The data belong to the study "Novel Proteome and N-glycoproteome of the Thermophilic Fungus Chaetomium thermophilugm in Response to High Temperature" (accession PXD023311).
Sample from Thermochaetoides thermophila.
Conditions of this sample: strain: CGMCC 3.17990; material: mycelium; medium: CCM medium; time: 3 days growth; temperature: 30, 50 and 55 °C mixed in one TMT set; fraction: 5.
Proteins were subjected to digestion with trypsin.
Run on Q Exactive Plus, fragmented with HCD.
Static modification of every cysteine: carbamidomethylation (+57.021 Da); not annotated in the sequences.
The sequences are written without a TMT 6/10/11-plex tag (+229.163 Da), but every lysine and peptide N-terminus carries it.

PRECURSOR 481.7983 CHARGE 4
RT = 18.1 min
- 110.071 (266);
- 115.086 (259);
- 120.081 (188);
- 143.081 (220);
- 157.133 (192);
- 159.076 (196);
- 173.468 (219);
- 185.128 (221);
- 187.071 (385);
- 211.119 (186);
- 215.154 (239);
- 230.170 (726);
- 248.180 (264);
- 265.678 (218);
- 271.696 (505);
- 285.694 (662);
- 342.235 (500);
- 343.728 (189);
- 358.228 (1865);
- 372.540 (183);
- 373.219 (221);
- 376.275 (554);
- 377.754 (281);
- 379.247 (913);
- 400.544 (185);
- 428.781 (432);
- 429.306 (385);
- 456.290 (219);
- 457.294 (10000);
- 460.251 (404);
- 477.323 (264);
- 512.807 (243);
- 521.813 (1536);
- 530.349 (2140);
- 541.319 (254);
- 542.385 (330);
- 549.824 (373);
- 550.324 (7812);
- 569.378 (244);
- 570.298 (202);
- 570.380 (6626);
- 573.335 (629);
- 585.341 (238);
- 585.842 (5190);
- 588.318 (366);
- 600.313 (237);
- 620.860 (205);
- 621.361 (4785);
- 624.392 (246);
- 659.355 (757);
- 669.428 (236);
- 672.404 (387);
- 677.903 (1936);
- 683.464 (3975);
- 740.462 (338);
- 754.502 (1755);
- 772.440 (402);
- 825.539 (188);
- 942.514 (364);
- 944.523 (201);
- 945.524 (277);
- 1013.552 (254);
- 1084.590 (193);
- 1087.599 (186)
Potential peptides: {"QVILAAGEGVARPGK": "near certain"}
Formula: C80[13C]8H152N22[15N]2O23
Precursor mass error: -1.6 ppm
Matched intensity: 84%
Bond coverage: 12 of 14
Source protein: Ornithine carbamoyltransferase, mitochondrial (CTHT_0008700, G0S045)
Precursor neutral mass: 1923.164 Da
Peak identities:
- 115.086: int. AA-CO
- 143.081: int. AA
- 157.133: int. LA-CO
- 159.076: int. GE-CO
- 185.128: int. LA
- 187.071: int. GE
- 230.170: whole tag
- 265.678: y3 2+
- 343.728: y4 2+
- 358.228: b1
- 376.275: y1
- 379.247: y5 2+
- 428.781: y6 2+
- 429.306: a2
- 457.294: b2
- 512.807: y8-H2O 2+
- 521.813: y8 2+
- 530.349: y3
- 541.319: y9-H2O 2+
- 542.385: a3
- 550.324: y9 2+
- 570.380: b3
- 585.842: y10 2+
- 621.361: y11 2+
- 669.428: y4-NH3
- 677.903: y12 2+
- 683.464: b4
- 740.462: y5-NH3
- 754.502: b5
- 825.539: b6